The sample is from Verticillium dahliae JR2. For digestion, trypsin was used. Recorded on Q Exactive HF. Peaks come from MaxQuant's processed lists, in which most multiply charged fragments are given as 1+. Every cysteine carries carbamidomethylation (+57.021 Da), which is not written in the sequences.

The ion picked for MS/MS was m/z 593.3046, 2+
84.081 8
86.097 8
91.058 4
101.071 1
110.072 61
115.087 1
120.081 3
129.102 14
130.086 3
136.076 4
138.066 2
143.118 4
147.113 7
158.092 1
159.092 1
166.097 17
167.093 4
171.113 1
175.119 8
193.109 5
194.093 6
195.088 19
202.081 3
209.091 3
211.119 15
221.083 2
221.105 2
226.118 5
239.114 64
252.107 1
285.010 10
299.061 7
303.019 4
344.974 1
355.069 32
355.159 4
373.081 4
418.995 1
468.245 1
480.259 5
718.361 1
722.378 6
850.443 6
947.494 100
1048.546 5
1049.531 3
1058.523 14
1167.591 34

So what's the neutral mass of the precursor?
In daltons, 1184.595, from (m/z − 1.00728) × 2.

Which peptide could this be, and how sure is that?
HTPQEIFSAR
Est. probability: 0.99
Next best: -

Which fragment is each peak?
175.119,y1
480.259,y4
722.378,y6
850.443,y7
947.494,y8
1048.546,y9
239.114,b2
158.092,y1-NH3
221.105,b2-H2O
211.119,a2
226.118,int PQ
355.159,int PQE
468.245,int PQEI
86.097,L/I immonium
101.071,Q immonium
110.072,H immonium
120.081,F immonium

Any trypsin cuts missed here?
No site was missed.

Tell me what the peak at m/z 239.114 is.
m/z 239.114 represents b2, namely the first 2 residues (HT), charge 1+.

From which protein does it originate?
Glutamate synthase [NADH] (VDGE_06784, A0A444S7W0), residues 2101 to 2110 (not unique: other genes encoding it, 1).

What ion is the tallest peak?
You are looking at y8 at m/z 947.494, which corresponds to the last 8 residues (PQEIFSAR), charge 1+.